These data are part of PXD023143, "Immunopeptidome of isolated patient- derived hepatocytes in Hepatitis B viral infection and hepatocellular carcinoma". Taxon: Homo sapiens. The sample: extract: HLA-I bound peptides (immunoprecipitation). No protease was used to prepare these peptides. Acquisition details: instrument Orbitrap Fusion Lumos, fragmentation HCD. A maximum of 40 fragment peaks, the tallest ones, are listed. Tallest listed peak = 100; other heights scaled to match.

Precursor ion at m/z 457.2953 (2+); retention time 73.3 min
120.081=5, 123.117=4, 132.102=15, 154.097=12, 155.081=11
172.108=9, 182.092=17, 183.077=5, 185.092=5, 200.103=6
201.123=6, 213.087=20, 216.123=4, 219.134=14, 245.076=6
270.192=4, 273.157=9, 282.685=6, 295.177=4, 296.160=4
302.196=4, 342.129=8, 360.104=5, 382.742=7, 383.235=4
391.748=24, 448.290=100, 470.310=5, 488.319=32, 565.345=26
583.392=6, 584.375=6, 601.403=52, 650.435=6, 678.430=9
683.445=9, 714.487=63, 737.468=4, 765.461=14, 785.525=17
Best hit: QALLRISL
ID confidence: confident, 99%
Modifications: none; Chemical formula: C41H76N12O11; Calculated mass: 912.5757 Da; Mass error: +0.4 ppm; Share of listed intensity explained: 80%; Backbone bonds with an ion: 6 of 7; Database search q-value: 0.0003; Source protein: SERTA domain-containing protein 3 (SERTAD3, Q9UJW9); Protein positions: 31-38; Organism: Homo sapiens; Observed mass: 912.576 Da; Order not fixed by the main ion series: R5-I6
Identified fragments:
* 132.102 = y1+
* 172.108 = a2+
* 182.092 = b2-H2O+
* 183.077 = b2-NH3+
* 200.103 = b2+
* 201.123 = y2-H2O+
* 219.134 = y2+
* 270.192 = int. LR
* 282.685 = b5-H2O++
* 295.177 = b3-H2O+
* 296.160 = b3-NH3+
* 382.742 = b7-H2O++
* 383.235 = b7-NH3++
* 391.748 = b7++
* 448.290 = parent-H2O++
* 470.310 = y4-H2O+
* 488.319 = y4+
* 565.345 = b5-NH3+
* 583.392 = y5-H2O+
* 584.375 = y5-NH3+
* 601.403 = y5+
* 678.430 = b6-NH3+
* 714.487 = y6+
* 765.461 = b7-NH3+
* 785.525 = y7+